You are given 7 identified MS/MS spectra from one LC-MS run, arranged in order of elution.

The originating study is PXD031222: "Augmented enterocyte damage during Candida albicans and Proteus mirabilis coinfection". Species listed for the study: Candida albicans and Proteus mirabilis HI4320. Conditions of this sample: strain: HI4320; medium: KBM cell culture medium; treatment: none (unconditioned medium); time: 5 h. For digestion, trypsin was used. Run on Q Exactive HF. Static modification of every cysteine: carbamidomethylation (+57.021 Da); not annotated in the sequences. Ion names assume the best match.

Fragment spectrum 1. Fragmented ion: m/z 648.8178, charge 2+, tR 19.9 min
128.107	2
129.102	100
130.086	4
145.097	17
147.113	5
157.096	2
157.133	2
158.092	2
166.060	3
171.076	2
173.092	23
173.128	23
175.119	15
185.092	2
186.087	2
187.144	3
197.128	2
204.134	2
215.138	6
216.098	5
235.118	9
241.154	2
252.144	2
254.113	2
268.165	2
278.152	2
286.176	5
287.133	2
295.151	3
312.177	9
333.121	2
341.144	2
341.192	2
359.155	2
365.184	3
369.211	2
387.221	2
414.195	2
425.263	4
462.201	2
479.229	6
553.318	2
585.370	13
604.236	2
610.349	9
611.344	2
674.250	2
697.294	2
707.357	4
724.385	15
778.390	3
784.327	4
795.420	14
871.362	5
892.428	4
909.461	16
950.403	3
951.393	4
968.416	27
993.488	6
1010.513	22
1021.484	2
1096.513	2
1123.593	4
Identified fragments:
- 147.113: y1+ +K
- 278.152: y2+ +M
- 365.184: y3+ +S
- 479.229: y4+ +N
- 697.294: y6+ +SM
- 784.327: y7+ +S
- 871.362: y8+ +S
- 968.416: y9+ +P
- 1096.513: y10+ +K
- 129.102: y1-H2O+
- 130.086: y1-NH3+
- 462.201: y4-NH3+
- 950.403: y9-H2O+
- 951.393: y9-NH3+
- 173.128: a2+
- 333.121: int(SMN)
- 359.155: int(PSSS)
- 604.236: int(PSSSMN)
Call: SIKPSSSMNSMK (high)
Elemental formula: C52H93N15O19S2
Calculated monoisotopic mass: 1295.6214 Da
Residues whose order the peaks leave open: S1-I2, S7-M8

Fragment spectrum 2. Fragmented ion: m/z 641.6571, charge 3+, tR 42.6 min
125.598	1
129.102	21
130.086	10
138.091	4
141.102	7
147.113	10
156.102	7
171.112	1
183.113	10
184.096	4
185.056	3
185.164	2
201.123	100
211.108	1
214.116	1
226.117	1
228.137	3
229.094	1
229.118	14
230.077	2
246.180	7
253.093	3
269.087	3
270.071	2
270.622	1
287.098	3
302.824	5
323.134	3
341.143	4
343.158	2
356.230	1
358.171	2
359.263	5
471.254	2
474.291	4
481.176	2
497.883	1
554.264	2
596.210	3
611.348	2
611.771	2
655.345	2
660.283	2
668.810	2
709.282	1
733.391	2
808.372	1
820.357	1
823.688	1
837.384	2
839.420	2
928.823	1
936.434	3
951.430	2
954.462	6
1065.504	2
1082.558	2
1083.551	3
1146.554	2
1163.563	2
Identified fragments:
- 147.113: y1+ +K
- 246.180: y2+ +V
- 359.263: y3+ +L
- 474.291: y4+ +D
- 611.348: y5+ +H
- 954.462: y8+ +DNN
- 1082.558: y9+ +K
- 655.345: y12++ +GGL
- 733.391: y14++ +GV
- 229.118: b2+ +DL
- 343.158: b3+ +N
- 129.102: y1-H2O+
- 130.086: y1-NH3+
- 839.420: y16-NH3++
- 211.108: b2-H2O+
- 201.123: a2+
- 171.112: int(GL)
- 229.094: int(NN)
- 230.077: int(NN[Deamidated])
- 253.093: int(HD)
- 287.098: int(NN[Deamidated]G)
- 356.230: int(GGLK)
- 358.171: int(KDN)
- 471.254: int(LKDN)
- 481.176: int(DNNH)
Call: DLNN[Deamidated]GVGGLKDNNHDLVK (fairly high)
Elemental formula: C80H131N25O30
Calculated monoisotopic mass: 1921.9494 Da
Residues whose order the peaks leave open: D1-L2, G5-V6, G7-L9, D11-N13

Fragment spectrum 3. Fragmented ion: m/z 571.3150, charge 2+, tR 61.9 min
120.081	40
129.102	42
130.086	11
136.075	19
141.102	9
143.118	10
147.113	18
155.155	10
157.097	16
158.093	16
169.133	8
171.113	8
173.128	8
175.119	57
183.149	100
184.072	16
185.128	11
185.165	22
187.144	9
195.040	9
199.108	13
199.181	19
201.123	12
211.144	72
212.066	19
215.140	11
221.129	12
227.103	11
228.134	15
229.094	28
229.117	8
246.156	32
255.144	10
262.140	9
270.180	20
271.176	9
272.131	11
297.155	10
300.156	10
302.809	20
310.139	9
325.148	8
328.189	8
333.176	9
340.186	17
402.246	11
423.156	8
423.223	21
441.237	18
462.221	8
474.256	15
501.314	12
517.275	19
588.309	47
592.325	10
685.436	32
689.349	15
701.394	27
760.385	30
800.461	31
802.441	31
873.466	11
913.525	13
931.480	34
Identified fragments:
- 175.119: y1+ +R
- 246.156: y2+ +A
- 517.275: y5+ +AAE
- 588.309: y6+ +A
- 701.394: y7+ +L
- 802.441: y8+ +T
- 931.480: y9+ +E
- 211.144: b2+ +[Delta:H(2)C(2)]-LA
- 340.186: b3+ +E
- 441.237: b4+ +T
- 158.093: y1-NH3+
- 423.223: b4-H2O+
- 183.149: a2+
Call: [Delta:H(2)C(2)]-LAETLAAAEAR (fairly high)
Calculated monoisotopic mass: 1140.6139 Da
Residues whose order the peaks leave open: L1-A2, A7-E9

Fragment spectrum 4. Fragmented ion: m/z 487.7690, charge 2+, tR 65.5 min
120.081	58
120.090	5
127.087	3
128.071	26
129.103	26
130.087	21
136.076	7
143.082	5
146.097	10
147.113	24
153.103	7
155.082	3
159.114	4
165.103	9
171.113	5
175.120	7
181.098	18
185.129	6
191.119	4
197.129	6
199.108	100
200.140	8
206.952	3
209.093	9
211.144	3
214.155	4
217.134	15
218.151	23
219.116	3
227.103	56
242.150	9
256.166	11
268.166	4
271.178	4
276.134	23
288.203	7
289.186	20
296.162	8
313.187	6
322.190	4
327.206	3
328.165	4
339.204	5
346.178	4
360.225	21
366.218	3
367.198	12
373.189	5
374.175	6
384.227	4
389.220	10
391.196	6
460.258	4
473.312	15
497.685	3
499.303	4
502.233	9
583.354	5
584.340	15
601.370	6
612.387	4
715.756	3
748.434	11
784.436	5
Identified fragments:
- 147.113: y1+ +K
- 218.151: y2+ +A
- 289.186: y3+ +A
- 360.225: y4+ +A
- 473.312: y5+ +L
- 601.370: y6+ +Q
- 748.434: y7+ +F
- 227.103: b2+ +[Delta:H(2)C(2)]-EA
- 374.175: b3+ +F
- 502.233: b4+ +Q
- 129.103: y1-H2O+
- 130.087: y1-NH3+
- 200.140: y2-H2O+
- 271.178: y3-H2O+
- 584.340: y6-NH3+
- 209.093: b2-H2O+
- 128.071: a1+
- 199.108: a2+
- 346.178: a3+
- 143.082: int(AA)
- 185.129: int(LA)
- 214.155: int(QL-CO)
- 242.150: int(QL)
- 256.166: int(LAA)
- 276.134: int(FQ)
- 313.187: int(QLA)
- 327.206: int(LAAA)
- 384.227: int(QLAA)
- 389.220: int(FQL)
- 460.258: int(AFQL)
- 120.081: imm. F
Call: [Delta:H(2)C(2)]-EAFQLAAAK (fairly high)
Calculated monoisotopic mass: 973.5233 Da
Residues whose order the peaks leave open: E1-A2

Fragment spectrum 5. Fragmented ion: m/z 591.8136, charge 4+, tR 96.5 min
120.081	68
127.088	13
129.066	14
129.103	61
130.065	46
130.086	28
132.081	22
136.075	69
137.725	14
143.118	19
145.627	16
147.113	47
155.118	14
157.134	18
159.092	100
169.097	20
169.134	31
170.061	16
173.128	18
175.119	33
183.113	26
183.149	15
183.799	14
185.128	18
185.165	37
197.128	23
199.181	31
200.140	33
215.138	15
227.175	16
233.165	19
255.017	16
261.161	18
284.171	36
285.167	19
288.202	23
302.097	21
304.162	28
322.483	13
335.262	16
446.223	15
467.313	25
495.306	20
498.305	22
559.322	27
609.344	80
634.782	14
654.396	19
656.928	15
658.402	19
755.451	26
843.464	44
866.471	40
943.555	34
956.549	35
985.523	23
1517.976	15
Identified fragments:
- 147.113: y1+ +K
- 284.171: y2+ +H
- 498.305: y4+ +TL
- 654.396: y6+ +GV
- 755.451: y7+ +T
- 985.523: y9+ +TE
- 285.167: b3+ +GRA
- 495.306: b5+ +PI
- 609.344: b6+ +N
- 866.471: b8+ +WA
- 129.103: y1-H2O+
- 130.086: y1-NH3+
- 467.313: a5+
- 302.097: int(N[Deamidated]GE)
- 159.092: imm. W
Call: GRAPINWAIVN[Deamidated]GETETGVTLHK (fairly high)
Elemental formula: C104H166N30O33
Calculated monoisotopic mass: 2363.2234 Da
Residues whose order the peaks leave open: G1-A3, P4-I5, W7-A8, I9-E13, T14-E15, G17-V18, T19-L20

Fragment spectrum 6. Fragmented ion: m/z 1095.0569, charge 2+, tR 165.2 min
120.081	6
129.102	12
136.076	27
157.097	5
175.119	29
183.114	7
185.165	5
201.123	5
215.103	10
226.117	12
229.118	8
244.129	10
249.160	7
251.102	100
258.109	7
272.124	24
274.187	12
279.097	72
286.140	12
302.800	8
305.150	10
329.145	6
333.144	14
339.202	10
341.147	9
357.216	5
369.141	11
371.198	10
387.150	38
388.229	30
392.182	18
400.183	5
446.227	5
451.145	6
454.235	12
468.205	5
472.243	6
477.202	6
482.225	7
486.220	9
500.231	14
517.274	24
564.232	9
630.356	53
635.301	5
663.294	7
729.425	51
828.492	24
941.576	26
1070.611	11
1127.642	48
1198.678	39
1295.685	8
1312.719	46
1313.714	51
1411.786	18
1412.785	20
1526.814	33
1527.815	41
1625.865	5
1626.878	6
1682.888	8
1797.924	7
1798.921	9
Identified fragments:
- 175.119: y1+ +R
- 274.187: y2+ +V
- 388.229: y3+ +N
- 517.274: y4+ +E
- 630.356: y5+ +L
- 729.425: y6+ +V
- 828.492: y7+ +V
- 941.576: y8+ +L
- 1070.611: y9+ +E
- 1127.642: y10+ +G
- 1198.678: y11+ +A
- 1312.719: y12+ +N
- 1411.786: y13+ +V
- 1526.814: y14+ +D
- 1797.924: y17+ +N[Deamidated]GV
- 279.097: b2+ +DY
- 392.182: b3+ +L
- 564.232: b5+ +N[Deamidated]G
- 663.294: b6+ +V
- 1295.685: y12-NH3+
- 251.102: a2+
- 635.301: a6+
- 129.102: int(GV-CO)
- 157.097: int(GV)
- 201.123: int(LN[Deamidated]-CO)
- 215.103: int(VD)
- 229.118: int(LN[Deamidated])
- 258.109: int(AGE)
- 272.124: int(N[Deamidated]GV)
- 286.140: int(LN[Deamidated]G)
- 329.145: int(DVN)
- 387.150: int(N[Deamidated]GVD)
- 400.183: int(DVNA)
- 136.076: imm. Y
- 1313.714: y12+ isotope
- 1412.785: y13+ isotope
- 1527.815: y14+ isotope
- 1798.921: y17+ isotope
Call: DYLN[Deamidated]GVDVNAGELVVLENVR (high)
Elemental formula: C95H153N25O34
Calculated monoisotopic mass: 2188.1012 Da
Residues whose order the peaks leave open: D1-Y2, N4-G5

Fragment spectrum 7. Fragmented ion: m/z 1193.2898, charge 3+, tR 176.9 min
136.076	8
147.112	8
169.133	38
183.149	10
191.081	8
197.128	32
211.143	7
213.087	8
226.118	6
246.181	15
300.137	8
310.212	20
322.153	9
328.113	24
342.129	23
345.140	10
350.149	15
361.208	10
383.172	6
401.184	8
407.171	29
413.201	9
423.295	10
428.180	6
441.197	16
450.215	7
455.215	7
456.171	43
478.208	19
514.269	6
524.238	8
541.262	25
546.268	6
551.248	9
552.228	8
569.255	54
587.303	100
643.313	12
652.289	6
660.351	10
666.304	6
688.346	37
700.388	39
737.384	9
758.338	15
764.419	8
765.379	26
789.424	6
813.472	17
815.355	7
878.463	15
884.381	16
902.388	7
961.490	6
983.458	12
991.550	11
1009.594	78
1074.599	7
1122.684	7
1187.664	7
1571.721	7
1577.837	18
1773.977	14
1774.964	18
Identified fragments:
- 147.112: y1+ +K
- 246.181: y2+ +V
- 361.208: y3+ +D
- 587.303: y5+ +PE
- 700.388: y6+ +L
- 813.472: y7+ +I
- 1009.594: y9+ +PV
- 1122.684: y10+ +L
- 1577.837: y14+
- 789.424: y14++
- 1773.977: y16+ +PV
- 350.149: b2+ +YW
- 407.171: b3+ +G
- 478.208: b4+ +A
- 688.346: b6+ +PI
- 322.153: a2+
- 450.215: a4+
- 660.351: a6+
- 169.133: int(VP-CO)
- 183.149: int(PI-CO)
- 197.128: int(VP)
- 211.143: int(PI)
- 213.087: int(PD)
- 226.118: int(GAP)
- 310.212: int(LPV)
- 328.113: int(PDD)
- 342.129: int(PED)
- 423.295: int(LPVI)
- 441.197: int(PEDV)
- 455.215: int(LPED)
- 456.171: int(PDDQ)
- 524.238: int(PVPDD)
- 569.255: int(PDDQL)
- 652.289: int(PVPDDQ)
- 136.076: imm. Y
Call: YWGAPIPM[Oxidation]ATLEDGSVVPVPDDQLPVILPEDVK via the M+1 peak (fairly high)
Elemental formula: C164H254N36O51S
Calculated monoisotopic mass: 3575.8109 Da
Residues whose order the peaks leave open: Y1-W2, P5-I6, P7-V17, P18-V19, P20-Q23, P25-V26, P29-E30